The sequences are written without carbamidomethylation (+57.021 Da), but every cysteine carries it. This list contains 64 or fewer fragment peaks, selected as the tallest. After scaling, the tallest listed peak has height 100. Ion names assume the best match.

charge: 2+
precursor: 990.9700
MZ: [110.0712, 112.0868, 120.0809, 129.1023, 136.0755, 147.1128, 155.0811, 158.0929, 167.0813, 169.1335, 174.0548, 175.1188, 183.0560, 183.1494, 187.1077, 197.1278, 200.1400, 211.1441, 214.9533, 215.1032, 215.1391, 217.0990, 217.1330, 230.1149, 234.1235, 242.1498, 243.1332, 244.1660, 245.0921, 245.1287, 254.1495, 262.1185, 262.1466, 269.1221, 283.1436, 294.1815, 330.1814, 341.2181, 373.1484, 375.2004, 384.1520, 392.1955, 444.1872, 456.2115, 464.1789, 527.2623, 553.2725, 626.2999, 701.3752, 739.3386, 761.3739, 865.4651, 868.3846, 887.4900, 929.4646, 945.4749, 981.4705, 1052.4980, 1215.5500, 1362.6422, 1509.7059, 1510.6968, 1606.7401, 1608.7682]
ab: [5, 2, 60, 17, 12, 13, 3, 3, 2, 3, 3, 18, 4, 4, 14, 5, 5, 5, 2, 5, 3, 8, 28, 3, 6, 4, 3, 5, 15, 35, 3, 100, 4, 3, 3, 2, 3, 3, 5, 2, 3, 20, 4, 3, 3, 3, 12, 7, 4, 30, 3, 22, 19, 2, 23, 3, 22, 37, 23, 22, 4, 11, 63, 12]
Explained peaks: 262.1185: b2; 1606.7401: y13; 120.0809: imm. F; 1052.4980: y9; 245.1287: internal-PF; 739.3386: y6; 217.1330: internal-PF-CO; 1215.5500: y10; 929.4646: b7; 1362.6422: y11; 981.4705: y8; 392.1955: internal-PFF; 868.3846: y7; 175.1188: y1; 245.0921: b2-NH3; 136.0755: imm. Y; 553.2725: y4; 626.2999: internal-PFFYA; 234.1235: a2; 211.1441: internal-IP; 1509.7059: y12; 183.1494: internal-IP-CO; 158.0929: y1-NH3; 215.1391: internal-LE-CO; 243.1332: internal-LE; 375.2004: b3; 112.0868: imm. R-NH3
Plausible peptides:
#1 FNIPFFYALEGEYSQR (confidence 90%)
PTMs: none; Precursor mass error: -8.2 ppm; Intensity explained: 74%; Cleavages seen: 11 of 15; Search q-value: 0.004; Residues whose order the peaks leave open: F1-N2, G11-E12, Y13-Q15

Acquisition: Species in the dataset: Spodoptera frugiperda and Trichoplusia ni. Conditions of this sample: strain: Sf21; material: cells; extract: tryptic peptides, high pH reversed-phase prefractionated; method: MaxQuant Andromeda peak list, HCD FTMS. The digest was prepared with trypsin. Multiply charged fragments may be listed at their singly charged m/z, since the data were charge-deconvoluted.